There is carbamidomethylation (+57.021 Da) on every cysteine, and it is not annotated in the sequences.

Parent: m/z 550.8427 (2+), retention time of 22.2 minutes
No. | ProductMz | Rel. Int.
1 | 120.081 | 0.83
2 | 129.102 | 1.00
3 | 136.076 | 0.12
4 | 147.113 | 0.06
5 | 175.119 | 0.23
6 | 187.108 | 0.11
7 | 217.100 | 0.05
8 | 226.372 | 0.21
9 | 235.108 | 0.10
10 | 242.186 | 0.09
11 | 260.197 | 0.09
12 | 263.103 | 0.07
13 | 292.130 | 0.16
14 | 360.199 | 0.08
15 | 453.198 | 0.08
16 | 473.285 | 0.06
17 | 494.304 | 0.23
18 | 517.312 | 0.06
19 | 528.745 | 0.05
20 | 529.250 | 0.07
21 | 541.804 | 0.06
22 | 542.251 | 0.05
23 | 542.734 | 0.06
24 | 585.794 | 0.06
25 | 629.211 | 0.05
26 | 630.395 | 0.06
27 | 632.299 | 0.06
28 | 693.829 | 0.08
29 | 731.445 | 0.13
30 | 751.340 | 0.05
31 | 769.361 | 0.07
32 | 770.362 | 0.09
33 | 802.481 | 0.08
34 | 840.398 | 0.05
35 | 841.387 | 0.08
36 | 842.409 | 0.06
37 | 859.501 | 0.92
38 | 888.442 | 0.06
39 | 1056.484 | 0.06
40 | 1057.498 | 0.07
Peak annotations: 175.119 = y1 +R | 517.312 = y4 +TLQ | 630.395 = y5 +L | 731.445 = y6 +T | 802.481 = y7 +A | 859.501 = y8 +G | 494.304 = y9++ +K | 242.186 = b2 +LK
Match: LKGATLTLQR - almost certain, 99%
Modifications: none; Molecular formula: C48H89N15O14; Monoisotopic mass: 1099.6713 Da; Matched intensity: 30%; Bond coverage: 7 of 9; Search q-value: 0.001; From protein: Unconventional myosin-Vb (MYO5B, Q9ULV0); Protein positions: 787-796; Protein's organism: Homo sapiens; Precursor neutral mass: 1099.671 Da; Residues the ladder does not order: T7-Q9

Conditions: The sample is from Homo sapiens. Sample details: strain: MCF7; material: cells; extract: pan-14-3-3 immunoprecipitation. The proteins had been digested by trypsin. How were the spectra acquired? On Orbitrap Exploris 480, using HCD.